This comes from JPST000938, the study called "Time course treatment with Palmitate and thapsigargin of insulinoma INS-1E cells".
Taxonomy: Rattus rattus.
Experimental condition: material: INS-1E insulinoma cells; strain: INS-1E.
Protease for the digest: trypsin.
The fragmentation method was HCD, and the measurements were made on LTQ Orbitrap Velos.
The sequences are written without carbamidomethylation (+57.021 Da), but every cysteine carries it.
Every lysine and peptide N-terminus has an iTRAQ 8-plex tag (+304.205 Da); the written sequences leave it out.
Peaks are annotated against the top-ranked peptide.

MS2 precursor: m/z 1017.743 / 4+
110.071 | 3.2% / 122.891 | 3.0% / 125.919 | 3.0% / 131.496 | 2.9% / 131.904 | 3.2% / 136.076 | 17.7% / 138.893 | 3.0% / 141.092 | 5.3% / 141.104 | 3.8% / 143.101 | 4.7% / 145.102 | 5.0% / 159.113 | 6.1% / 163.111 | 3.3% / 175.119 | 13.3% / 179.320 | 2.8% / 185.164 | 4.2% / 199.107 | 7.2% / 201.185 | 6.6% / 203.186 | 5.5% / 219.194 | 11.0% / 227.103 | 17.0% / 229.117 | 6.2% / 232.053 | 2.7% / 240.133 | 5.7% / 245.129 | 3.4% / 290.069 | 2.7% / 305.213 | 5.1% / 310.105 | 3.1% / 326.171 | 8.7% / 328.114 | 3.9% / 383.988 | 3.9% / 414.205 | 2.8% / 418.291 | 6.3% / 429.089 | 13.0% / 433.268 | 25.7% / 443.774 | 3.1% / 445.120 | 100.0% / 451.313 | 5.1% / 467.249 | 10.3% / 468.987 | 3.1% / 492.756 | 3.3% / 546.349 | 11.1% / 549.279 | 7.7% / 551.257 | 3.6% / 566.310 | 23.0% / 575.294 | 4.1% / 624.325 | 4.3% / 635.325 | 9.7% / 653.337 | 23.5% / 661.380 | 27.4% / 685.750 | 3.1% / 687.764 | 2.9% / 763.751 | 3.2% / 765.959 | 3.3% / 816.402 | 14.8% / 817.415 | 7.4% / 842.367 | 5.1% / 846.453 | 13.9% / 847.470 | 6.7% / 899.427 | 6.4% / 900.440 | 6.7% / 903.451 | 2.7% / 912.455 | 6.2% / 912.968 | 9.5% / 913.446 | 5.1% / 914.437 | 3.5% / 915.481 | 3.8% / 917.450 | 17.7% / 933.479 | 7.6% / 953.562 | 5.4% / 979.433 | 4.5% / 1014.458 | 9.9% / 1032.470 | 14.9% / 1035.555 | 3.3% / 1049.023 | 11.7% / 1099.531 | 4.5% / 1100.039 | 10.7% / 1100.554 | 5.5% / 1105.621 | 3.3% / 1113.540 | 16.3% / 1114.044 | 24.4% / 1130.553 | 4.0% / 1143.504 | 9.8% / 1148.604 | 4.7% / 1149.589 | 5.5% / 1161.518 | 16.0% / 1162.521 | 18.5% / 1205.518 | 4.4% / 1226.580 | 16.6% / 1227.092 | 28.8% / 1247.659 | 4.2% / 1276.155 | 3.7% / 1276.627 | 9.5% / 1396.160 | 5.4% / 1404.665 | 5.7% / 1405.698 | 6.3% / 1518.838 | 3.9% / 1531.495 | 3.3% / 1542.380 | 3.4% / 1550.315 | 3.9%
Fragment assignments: 175.12 = y1 +R; 566.31 = y4 +PFF; 653.34 = y5 +S; 816.40 = y6 +Y; 917.45 = y7 +T; 1032.47 = y8 +D; 1161.52 = y9 +E; 1404.67 = y12 +GSV; 433.27 = b1 +Q; 546.35 = b2 +L; 661.38 = b3 +D; 846.45 = b5 +GQ; 933.48 = b6 +S; 1148.60 = b8 +SQ; 1247.66 = b9 +V; 912.46 = b14²⁺; 1049.02 = b16²⁺ +LC; 1113.54 = b17²⁺ +E; 1226.58 = b19²⁺ +PE; 1276.16 = b20²⁺ +V; 549.28 = y4-NH3; 635.33 = y5-H2O; 899.43 = y7-H2O; 900.44 = y7-NH3; 1014.46 = y8-H2O; 1143.50 = y9-H2O; 912.97 = y16-H2O²⁺; 913.45 = y16-NH3²⁺; 1114.04 = y19-H2O²⁺; 915.48 = b6-H2O; 1130.55 = b8-H2O; 903.45 = b14-H2O²⁺; 1396.16 = b23-NH3²⁺; 199.11 = EP-CO internal; 227.10 = EP internal; 229.12 = LD internal; 245.13 = PF internal; 326.17 = PEV internal; 414.21 = EAGR internal; 136.08 = Imm-Y; 305.21 = cleaved tag; 817.42 = y6+i; 847.47 = b5+i; 1149.59 = b8+i; 1162.52 = y9+i; 1227.09 = b19²⁺+i
Proposed sequence: QLDGQSSQVYEAGRLCEPEVLGSVEDTYSPFFR
Match confidence: 99%
Competing matches: n/a
PTMs: only the fixed ones; Formula: C171[13C]7H271N46[15N]O60S; Intensity explained: 60%; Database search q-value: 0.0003; Precursor neutral mass: 4066.943 Da; Stretches of unproven order: G4-Q5, S7-Q8, Y10-R14, L15-C16, P18-E19, G22-V24, P30-F32